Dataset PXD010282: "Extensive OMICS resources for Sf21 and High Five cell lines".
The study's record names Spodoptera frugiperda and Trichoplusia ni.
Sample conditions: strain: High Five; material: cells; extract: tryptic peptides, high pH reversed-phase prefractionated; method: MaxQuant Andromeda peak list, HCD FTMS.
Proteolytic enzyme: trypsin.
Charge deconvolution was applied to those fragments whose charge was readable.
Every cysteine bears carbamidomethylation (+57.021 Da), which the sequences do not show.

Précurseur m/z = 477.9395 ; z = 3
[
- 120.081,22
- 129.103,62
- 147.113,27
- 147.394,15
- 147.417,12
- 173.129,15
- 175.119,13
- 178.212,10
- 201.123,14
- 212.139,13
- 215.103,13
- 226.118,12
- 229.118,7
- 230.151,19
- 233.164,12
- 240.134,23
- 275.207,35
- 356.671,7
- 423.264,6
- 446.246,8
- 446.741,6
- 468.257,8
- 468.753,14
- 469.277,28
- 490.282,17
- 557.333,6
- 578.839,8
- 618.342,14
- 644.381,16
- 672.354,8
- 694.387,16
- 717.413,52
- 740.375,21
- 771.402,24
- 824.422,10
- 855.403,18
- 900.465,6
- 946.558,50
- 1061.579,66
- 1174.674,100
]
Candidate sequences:
#1 GSILDTKVEVDKK, very strong, 99%
Molecular formula: C62H110N16O22
Source protein: Dehydrogenase/reductase SDR family protein 7-like (LOC113506976, A0A7E5WZG9)
Observed mass: 1430.797 Da
Order not shown by the fragments: G1-S2, E9-D11
Peak labels:
147.113	y1
275.207	y2
618.342	y5
717.413	y6
423.264	y7++
946.558	y8
1061.579	y9
1174.674	y10
644.381	y11++
129.103	y1-H2O
578.839	y10-H2O++
240.134	b3-H2O
230.151	a3
173.129	internal-SI-CO
201.123	internal-SI
215.103	internal-VD
229.118	internal-LD